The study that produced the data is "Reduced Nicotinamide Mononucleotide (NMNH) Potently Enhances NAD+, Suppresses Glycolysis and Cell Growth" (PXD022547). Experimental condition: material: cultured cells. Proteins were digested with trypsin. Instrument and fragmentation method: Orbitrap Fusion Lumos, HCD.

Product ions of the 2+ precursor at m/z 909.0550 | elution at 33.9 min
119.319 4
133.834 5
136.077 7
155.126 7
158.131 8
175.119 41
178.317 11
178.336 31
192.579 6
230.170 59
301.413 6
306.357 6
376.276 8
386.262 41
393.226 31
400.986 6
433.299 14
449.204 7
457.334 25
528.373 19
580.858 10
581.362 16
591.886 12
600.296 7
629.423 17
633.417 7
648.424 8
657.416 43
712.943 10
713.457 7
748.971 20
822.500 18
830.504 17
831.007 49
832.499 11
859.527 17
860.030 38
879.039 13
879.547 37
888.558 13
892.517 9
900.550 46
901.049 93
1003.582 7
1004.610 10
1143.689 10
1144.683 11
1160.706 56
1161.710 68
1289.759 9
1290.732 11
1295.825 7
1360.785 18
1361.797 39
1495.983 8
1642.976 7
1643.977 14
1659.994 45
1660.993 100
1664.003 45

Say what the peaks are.
901.049 is p-NH3++ 13C | 1161.710 is y8+ 13C | 230.170 is tag ion | 1160.706 is y8+ | 900.550 is p-NH3++ | 657.416 is b4+ | 175.119 is y1+ | 393.226 is y3+ | 457.334 is b2+ | 528.373 is b3+ | 1360.785 is y10+ | 629.423 is a4+ | 859.527 is y11++ | 1643.977 is b11+ 13C | 591.886 is b7++ | 1144.683 is y8-NH3+ 13C | 1143.689 is y8-NH3+ | 712.943 is b9++ | 580.858 is y8++ | 1289.759 is y9+ | 648.424 is b8++ | 1642.976 is b11+

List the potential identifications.
VK(+229.16)AEPAK(+229.16)IEAFR
P(correct): 99%

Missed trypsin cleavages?
missed=2; after K2 and K7.

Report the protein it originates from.
Phosphoglycerate kinase 1 (PGK1, P00558), residues 140 to 151.

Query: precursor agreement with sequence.
From the calculated m/z, 909.0561, an error of -1.2 ppm follows.

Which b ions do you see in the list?
b2, b3, b4, b7, b8, b9 and b11.